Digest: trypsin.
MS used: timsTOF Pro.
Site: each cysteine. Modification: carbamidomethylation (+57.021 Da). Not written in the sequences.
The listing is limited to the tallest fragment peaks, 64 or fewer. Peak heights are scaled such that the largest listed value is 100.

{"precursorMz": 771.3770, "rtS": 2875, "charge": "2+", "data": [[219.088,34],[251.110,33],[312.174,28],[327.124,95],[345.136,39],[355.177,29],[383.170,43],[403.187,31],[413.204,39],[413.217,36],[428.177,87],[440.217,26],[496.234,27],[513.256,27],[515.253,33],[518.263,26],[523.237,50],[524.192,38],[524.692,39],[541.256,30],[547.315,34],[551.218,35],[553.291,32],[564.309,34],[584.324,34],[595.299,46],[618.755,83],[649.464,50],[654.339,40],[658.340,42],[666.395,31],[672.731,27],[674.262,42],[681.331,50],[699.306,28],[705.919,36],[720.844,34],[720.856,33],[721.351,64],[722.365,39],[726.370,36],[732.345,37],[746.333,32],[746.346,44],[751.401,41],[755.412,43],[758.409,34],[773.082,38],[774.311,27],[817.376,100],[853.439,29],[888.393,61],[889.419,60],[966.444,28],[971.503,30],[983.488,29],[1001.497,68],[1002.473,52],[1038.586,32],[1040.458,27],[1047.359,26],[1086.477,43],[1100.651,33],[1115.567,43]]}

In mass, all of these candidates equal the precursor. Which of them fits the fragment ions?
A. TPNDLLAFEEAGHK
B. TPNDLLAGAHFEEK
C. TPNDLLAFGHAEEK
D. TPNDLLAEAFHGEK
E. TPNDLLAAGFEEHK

Which one? E, TPNDLLAAGFEEHK.

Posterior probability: 99%
Fragment ions:
817.376 → y7
428.177 → b4
1001.497 → y9
746.346 → y6
654.339 → b6
413.217 → y3
720.856 → y13 2+
541.256 → b5
853.439 → b9
983.488 → b10-NH3